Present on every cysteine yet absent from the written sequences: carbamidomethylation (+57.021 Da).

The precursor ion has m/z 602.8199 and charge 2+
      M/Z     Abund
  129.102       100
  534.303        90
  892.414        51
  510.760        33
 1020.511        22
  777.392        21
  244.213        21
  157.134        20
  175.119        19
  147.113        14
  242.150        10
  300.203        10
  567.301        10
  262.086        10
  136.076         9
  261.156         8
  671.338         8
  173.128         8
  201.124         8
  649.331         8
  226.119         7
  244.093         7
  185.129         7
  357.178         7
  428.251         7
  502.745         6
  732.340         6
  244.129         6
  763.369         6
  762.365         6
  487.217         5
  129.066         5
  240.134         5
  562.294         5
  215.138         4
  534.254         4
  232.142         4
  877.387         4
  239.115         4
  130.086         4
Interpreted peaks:
* 175.12 = y1
* 534.30 = y4
* 649.33 = y5
* 777.39 = y6
* 892.41 = y7
* 1020.51 = y8
* 510.76 = y8++
* 567.30 = y9++
* 185.13 = b2
* 428.25 = b4
* 671.34 = b6
* 157.13 = a2
* 244.09 = internal DQ
* 244.13 = internal KD
* 487.22 = internal KDQD
* 136.08 = imm(Y)
Putative IDs:
* ALKDQDPYVR (99%)
Modified residues: none
Elemental formula: C53H85N15O17
Mass error: +0.4 ppm
Cleavages seen: 7 of 9
Protein match: AP complex subunit beta (EHI_023600, A0A8U0WPZ3)
Protein's organism: Entamoeba histolytica
Neutral mass: 1203.625 Da

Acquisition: Derived from Entamoeba histolytica HM-1:IMSS. Recorded for this sample: strain: HM-1:IMSS; material: trophozoites; genotype: HA-EhRacM overexpression; treatment: DSP crosslinking; medium: BIS medium; extract: anti-HA co-immunoprecipitation eluate. Digestion: trypsin. Instrument | Orbitrap Fusion Lumos.